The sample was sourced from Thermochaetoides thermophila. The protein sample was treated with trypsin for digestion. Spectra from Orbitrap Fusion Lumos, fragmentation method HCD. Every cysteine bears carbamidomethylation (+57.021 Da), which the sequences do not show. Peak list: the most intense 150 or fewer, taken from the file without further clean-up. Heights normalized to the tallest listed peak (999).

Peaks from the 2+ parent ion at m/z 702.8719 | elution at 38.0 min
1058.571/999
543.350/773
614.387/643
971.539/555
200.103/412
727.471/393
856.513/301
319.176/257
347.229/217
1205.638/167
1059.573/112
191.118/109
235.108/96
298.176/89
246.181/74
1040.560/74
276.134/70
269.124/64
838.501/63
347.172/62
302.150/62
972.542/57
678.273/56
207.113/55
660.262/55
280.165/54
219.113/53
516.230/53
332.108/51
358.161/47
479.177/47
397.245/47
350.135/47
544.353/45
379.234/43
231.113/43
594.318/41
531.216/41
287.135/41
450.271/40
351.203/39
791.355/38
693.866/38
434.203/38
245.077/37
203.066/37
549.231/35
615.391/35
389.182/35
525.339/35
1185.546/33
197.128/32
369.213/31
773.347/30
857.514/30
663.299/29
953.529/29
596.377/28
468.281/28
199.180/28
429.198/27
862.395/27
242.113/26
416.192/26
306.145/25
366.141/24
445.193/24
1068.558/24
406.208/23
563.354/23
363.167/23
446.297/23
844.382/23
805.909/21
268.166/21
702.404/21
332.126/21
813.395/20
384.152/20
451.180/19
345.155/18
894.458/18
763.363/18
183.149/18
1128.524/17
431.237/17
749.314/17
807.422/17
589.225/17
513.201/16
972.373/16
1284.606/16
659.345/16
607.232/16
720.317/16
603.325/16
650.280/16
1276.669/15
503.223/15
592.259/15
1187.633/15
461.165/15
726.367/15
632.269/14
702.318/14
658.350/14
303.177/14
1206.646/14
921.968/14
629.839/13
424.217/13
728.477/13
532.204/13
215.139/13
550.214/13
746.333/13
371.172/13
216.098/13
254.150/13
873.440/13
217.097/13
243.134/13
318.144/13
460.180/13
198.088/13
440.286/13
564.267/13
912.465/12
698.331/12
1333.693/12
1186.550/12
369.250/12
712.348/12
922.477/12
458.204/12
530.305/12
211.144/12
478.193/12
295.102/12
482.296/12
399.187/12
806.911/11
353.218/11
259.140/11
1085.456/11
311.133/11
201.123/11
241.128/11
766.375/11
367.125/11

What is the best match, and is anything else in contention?
AGAFSDEIAPVTVK (firm, 99%)

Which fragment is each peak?
int(AF-CO) 191.118; int(PV) 197.128; b3 200.103; int(VT) 201.123; int(SD) 203.066; int(FS-CO) 207.113; int(EI-CO) 215.139; int(FS-H2O) 217.097; int(AF) 219.113; int(FS) 235.108; int(EI) 243.134; int(DE) 245.077; y2 246.181; int(APV) 268.166; int(GAF) 276.134; int(PVT-H2O) 280.165; int(PVT) 298.176; int(AFS) 306.145; a4 319.176; int(SDE) 332.108; int(FSD-H2O) 332.126; b4 347.172; y3 347.229; int(FSD) 350.135; int(DEI) 358.161; int(GAFS) 363.167; int(APVT) 369.213; int(PVTV) 397.245; a5 406.208; b5-H2O 416.192; int(DEIA) 429.198; b5 434.203; int(SDEI) 445.193; y4 446.297; int(FSDE) 479.177; y5-H2O 525.339; b6-H2O 531.216; y5 543.350; y5 13C 544.353; b6 549.231; y11-H2O++ 594.318; y6-H2O 596.377; y11++ 603.325; y6 614.387; y6 13C 615.391; y12-H2O++ 629.839; a7 650.280; y13-H2O++ 658.350; b7-H2O 660.262; b7 678.273; parent-H2O++ 693.866; y7 727.471; y7 13C 728.477; a8 763.363; b8-H2O 773.347; b8 791.355; y8-H2O 838.501; b9-H2O 844.382; y8 856.513; y8 13C 857.514; b9 862.395; y9-H2O 953.529; y9 971.539; y9 13C 972.542; y10-H2O 1040.560; y10 1058.571; y10 13C 1059.573; y11-H2O 1187.633; y11 1205.638; y11 13C 1206.646; y12 1276.669; y13 1333.693

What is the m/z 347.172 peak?
It is b4 at m/z 347.172: the first 4 residues (AGAF), charge 1+.